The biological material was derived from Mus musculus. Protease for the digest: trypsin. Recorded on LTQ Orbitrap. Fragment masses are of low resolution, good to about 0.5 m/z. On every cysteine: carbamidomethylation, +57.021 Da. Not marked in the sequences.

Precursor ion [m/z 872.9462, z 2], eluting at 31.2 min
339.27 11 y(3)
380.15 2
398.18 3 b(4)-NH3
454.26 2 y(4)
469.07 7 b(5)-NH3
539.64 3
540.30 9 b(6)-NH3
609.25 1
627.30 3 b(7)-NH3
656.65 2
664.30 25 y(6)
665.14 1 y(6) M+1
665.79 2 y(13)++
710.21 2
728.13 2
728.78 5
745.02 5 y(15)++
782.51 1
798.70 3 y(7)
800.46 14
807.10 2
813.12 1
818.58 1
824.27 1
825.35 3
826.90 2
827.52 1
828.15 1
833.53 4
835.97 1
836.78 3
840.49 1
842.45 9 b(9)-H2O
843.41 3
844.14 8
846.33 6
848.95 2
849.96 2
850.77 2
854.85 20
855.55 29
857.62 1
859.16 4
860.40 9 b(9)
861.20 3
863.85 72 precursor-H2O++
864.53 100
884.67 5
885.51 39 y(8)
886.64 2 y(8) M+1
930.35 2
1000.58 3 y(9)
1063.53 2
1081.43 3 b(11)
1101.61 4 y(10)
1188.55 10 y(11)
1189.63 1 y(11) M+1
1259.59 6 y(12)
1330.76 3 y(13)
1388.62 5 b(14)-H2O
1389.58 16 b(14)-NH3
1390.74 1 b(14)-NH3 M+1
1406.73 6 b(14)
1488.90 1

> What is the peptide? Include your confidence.
QQSAAASTDSK(+6.02)PIDASR(+6.02)
Probability: 99%